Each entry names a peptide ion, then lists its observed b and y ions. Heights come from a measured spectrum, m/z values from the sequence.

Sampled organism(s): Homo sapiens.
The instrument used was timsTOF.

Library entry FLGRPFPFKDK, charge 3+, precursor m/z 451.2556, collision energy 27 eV
#1 262.140, int 65 "y2"
#2 390.235, int 50 "y3"
#3 517.793, int 46 "y8^2"
#4 546.303, int 100 "y9^2"
#5 571.335, int 23 "b5"
#6 602.846, int 51 "y10^2"
#7 634.356, int 48 "y5"
#8 718.404, int 49 "b6"
#9 815.456, int 62 "b7"
#10 878.477, int 30 "y7"

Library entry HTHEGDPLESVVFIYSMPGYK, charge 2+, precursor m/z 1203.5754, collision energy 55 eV
#1 376.173, int 80 "b3"
#2 464.250, int 29 "y4"
#3 505.215, int 72 "b4"
#4 677.264, int 62 "b6"
#5 682.323, int 58 "y6"
#6 845.386, int 63 "y7"
#7 887.401, int 13 "b8"
#8 1016.443, int 100 "b9"
#9 1204.607, int 56 "y10"

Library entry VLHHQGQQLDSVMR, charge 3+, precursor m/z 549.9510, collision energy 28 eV
#1 308.172, int 48 "b5^2"
#2 350.219, int 19 "b3"
#3 464.741, int 62 "b8^2"
#4 487.278, int 13 "b4"
#5 492.260, int 51 "y4"
#6 607.287, int 100 "y5"
#7 615.336, int 25 "b5"
#8 622.313, int 31 "b11^2"
#9 649.817, int 44 "y11^2"
#10 672.358, int 54 "b6"
#11 718.347, int 30 "y12^2"
#12 720.371, int 27 "y6"
#13 774.889, int 38 "y13^2"
#14 800.416, int 51 "b7"
#15 848.429, int 16 "y7"
#16 1033.510, int 16 "y9"

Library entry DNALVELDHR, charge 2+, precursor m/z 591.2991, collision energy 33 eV
#1 312.178, int 22 "y2"
#2 414.198, int 70 "b4"
#3 427.205, int 100 "y3"
#4 513.267, int 75 "b5"
#5 540.289, int 24 "y4"
#6 669.331, int 40 "y5"
#7 768.400, int 51 "y6"
#8 881.484, int 64 "y7"

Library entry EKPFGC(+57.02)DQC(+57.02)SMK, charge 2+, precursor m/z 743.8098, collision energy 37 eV
#1 525.216, int 29 "y4"
#2 653.275, int 29 "y5"
#3 768.302, int 100 "y6"
#4 985.354, int 55 "y8"
#5 1132.422, int 45 "y9"
#6 1229.475, int 50 "y10"

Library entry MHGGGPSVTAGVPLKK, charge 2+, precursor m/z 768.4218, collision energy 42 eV
#1 269.107, int 100 "b2"
#2 275.208, int 49 "y2"
#3 383.150, int 59 "b4"
#4 388.292, int 62 "y3"
#5 440.171, int 82 "b5"
#6 485.345, int 70 "y4"
#7 584.413, int 40 "y5"
#8 624.256, int 52 "b7"
#9 641.434, int 45 "y6"
#10 712.472, int 84 "y7"
#11 723.324, int 52 "b8"
#12 813.519, int 66 "y8"
#13 824.372, int 41 "b9"
#14 895.409, int 36 "b10"
#15 952.431, int 40 "b11"
#16 1051.499, int 35 "b12"
#17 1153.694, int 49 "y12"
#18 1267.737, int 68 "y14"

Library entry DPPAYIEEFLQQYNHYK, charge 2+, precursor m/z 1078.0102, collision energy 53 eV
#1 213.087, int 100 "b2"
#2 310.140, int 63 "b3"
#3 310.176, int 43 "y2"
#4 381.177, int 66 "b4"
#5 447.235, int 86 "y3"
#6 544.240, int 76 "b5"
#7 561.278, int 55 "y4"
#8 657.324, int 53 "b6"
#9 724.341, int 32 "y5"
#10 786.367, int 21 "b7"
#11 852.400, int 100 "y6"
#12 915.409, int 60 "b8"
#13 980.458, int 38 "y7"
#14 1062.478, int 53 "b9"
#15 1093.542, int 33 "y8"
#16 1175.562, int 52 "b10"
#17 1240.611, int 98 "y9"